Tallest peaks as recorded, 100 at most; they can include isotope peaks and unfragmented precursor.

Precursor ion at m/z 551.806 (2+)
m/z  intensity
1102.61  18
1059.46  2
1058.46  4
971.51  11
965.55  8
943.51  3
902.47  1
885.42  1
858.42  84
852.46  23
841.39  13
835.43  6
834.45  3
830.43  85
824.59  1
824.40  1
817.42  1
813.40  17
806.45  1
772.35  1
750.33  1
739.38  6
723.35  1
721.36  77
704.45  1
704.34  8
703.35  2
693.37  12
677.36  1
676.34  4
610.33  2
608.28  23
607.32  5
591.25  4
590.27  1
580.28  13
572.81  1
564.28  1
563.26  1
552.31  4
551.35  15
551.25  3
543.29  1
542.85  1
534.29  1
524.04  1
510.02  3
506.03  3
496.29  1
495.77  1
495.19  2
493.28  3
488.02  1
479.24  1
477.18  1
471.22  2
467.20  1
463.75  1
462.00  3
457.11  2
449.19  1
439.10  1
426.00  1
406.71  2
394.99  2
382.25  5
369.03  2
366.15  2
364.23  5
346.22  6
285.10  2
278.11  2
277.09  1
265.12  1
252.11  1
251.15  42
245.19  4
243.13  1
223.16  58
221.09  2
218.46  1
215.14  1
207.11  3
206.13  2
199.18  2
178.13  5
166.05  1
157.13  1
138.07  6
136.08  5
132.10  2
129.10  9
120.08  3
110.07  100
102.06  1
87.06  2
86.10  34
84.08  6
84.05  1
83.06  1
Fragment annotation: 84.05 immonium E-H2O, 86.10 immonium L/I, 87.06 immonium N, 102.06 immonium E, 110.07 immonium H, 132.10 y1, 215.14 int IE-CO, 223.16 a2, 243.13 int IE, 245.19 y2, 251.15 b2, 252.11 int NH, 346.22 b3-H2O, 364.23 b3, 366.15 int NNH, 382.25 y3, 479.24 int NNHI, 493.28 b4, 495.19 int ENNH, 496.29 y4, 543.29 parent-NH3++, 607.32 b5, 610.33 y5, 693.37 a6, 703.35 b6-H2O, 704.34 b6-NH3, 721.36 b6, 739.38 y6, 830.43 a7, 834.45 y7-H2O, 835.43 y7-NH3, 841.39 b7-NH3, 852.46 y7, 858.42 b7, 943.51 a8, 965.55 y8, 971.51 b8, 1102.61 parent
What it could be:
#1 HIIENNHIL - very high, 99%
PTMs: none; Molecular formula: C49H79N15O14; Calculated monoisotopic mass: 1101.5931 Da; Bond coverage: 8 of 8; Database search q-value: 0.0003; Protein: Protein mono-ADP-ribosyltransferase PARP9 (PARP9, Q8IXQ6); Residues: 544-552; Organism: Homo sapiens; Neutral mass: 1101.597 Da; Residues the ladder does not order: none

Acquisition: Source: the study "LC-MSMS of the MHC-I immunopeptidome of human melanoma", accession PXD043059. Species sampled: Homo sapiens. The peptides under study were measured in the absence of a protease digestion step. The data come from orbitrap.